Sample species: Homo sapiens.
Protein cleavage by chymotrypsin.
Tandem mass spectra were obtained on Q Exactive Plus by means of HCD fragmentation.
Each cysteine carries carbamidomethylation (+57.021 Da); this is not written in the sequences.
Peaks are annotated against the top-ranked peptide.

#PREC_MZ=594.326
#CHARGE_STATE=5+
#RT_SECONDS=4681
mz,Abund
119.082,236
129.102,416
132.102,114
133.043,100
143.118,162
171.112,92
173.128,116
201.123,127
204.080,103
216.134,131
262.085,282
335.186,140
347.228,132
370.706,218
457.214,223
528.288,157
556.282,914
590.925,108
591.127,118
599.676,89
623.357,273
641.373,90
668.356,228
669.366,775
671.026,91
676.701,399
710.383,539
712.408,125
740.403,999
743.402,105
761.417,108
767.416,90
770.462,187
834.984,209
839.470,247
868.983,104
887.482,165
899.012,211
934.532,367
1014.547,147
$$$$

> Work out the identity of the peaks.
mz,ion
132.102,y(1)
133.043,immonium C(cam)
143.118,internal AV-CO
171.112,internal AV
173.128,internal VT-CO
201.123,internal VT
216.134,internal SK
262.085,internal TC
335.186,b(6)^2
347.228,y(3)
370.706,b(7)^2
457.214,b(4)
528.288,a(5)
556.282,b(5)
590.925,p-NH3^5
591.127,p-NH3^5 M+1
599.676,y(16)^3
623.357,y(17)^3
641.373,a(6)
669.366,b(6)
676.701,y(18)^3
710.383,y(19)^3
712.408,a(7)
740.403,b(7)
743.402,y(20)^3
770.462,y(14)^2
834.984,y(15)^2
839.470,b(8)
887.482,y(8)
899.012,y(16)^2
934.532,y(17)^2
1014.547,y(18)^2

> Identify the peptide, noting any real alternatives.
RQDGVLAVTCAQEGVIRVKPQVSESKL 99%

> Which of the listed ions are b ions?
b4, b5, b6, b7 and b8.